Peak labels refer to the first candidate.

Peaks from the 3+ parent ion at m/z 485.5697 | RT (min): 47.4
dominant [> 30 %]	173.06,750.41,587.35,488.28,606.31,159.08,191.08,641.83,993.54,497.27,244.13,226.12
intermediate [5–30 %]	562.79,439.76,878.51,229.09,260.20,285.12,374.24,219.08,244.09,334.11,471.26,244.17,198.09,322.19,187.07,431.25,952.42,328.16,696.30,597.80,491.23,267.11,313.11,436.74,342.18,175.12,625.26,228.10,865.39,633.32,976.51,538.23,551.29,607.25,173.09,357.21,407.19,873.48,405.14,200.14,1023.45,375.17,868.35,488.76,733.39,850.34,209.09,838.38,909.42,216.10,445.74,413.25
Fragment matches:
y2: 260.20
y3: 374.24
y4: 488.28
y5: 587.35
y6: 750.41
y7: 878.51
y7^2+: 439.76
y8: 993.54
y8^2+: 497.27
y9^2+: 562.79
y10^2+: 606.31
y11^2+: 641.83
b2: 173.06
b3: 244.09
b8: 868.35
y3-NH3: 357.21
y4-NH3: 471.26
y6-NH3: 733.39
y7-NH3^2+: 431.25
y8-NH3: 976.51
y8-NH3^2+: 488.76
y10-NH3^2+: 597.80
b4-H2O: 313.11
b8-H2O: 850.34
a3: 216.10
int. AS: 159.08
int. DA: 187.07
int. SM-CO: 191.08
int. SM: 219.08
int. NN: 229.09
int. DK: 244.13
int. VNN: 328.16
int. SMD: 334.11
int. NNI: 342.18
int. MDK: 375.17
int. DASM: 405.14
int. DKY: 407.19
int. YVNN: 491.23
int. MDKY: 538.23
Leading candidate: GDASMDKYVNNIK, probability 0.99
Molecular formula: C61H99N17O22S | Monoisotopic mass: 1453.6871 Da | Mass error: +0.1 ppm | Matched intensity: 80% | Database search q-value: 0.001 | Source protein: Na+/K+ ATPase beta subunit (A4LAB0) | Location: 111-123 | Precursor neutral mass: 1453.687 Da | Residues the ladder does not order: G1-D2, I12-K13

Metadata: Species in the dataset: Homo sapiens and Doryteuthis pealeii. Enzyme used for proteolysis: trypsin. Peptides were fragmented with HCD and the spectra were recorded on Orbitrap Exploris 480.